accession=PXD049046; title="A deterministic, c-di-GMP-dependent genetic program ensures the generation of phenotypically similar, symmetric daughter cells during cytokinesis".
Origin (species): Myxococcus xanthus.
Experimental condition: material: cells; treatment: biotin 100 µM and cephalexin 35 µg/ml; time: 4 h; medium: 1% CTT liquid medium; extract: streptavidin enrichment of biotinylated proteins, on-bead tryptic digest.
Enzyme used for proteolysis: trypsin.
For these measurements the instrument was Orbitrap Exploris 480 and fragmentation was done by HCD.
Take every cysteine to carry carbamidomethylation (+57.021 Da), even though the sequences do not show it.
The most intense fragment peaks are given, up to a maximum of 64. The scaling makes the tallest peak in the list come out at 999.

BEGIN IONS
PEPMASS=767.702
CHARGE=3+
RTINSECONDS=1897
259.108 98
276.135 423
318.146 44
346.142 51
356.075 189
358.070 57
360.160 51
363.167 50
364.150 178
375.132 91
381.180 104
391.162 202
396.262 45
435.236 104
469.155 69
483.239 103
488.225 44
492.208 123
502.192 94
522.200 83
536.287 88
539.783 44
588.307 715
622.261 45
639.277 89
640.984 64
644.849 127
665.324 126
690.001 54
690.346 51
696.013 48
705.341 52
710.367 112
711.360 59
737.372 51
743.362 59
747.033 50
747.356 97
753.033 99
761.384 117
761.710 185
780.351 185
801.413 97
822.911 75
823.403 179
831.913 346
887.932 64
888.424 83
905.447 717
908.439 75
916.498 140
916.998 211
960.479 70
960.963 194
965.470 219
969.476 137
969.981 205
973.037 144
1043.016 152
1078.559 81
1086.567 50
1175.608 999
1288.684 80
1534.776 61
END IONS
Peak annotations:
y3 435.236
y4 536.287
y5 665.324
y6 780.351
y7 908.439
y8 965.470
y8 2+ 483.239
y9 1078.559
y9 2+ 539.783
y10 1175.608
y10 2+ 588.307
y11 1288.684
y11 2+ 644.849
y12 2+ 710.367
y13 1534.776
y14 2+ 831.913
y15 2+ 905.447
y16 2+ 969.476
y17 2+ 1043.016
b3 364.150
b4 492.208
b5 639.277
b13 2+ 761.384
y14-H2O 2+ 822.911
y14-NH3 2+ 823.403
y16-H2O 2+ 960.479
y16-NH3 2+ 960.963
b3-H2O 346.142
b5-NH3 622.261
p-H2O 3+ 761.710
internal-FQ 276.135
internal-DML 360.160
internal-QDM 375.132
internal-DFQ 391.162
internal-PLGK 396.262
internal-FQDM 522.200
y16 2+ 13C 969.981
Match: TDFQFQDMLPLGKDETPYR
Probability: 99%
Other candidates: none
Modifications: none
Elemental formula: C103H153N25O33S
Intensity explained: 76%
Bond coverage: 15 of 18
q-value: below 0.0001
Precursor neutral mass: 2300.084 Da
Residues whose order the peaks leave open: T1-D2, P17-R19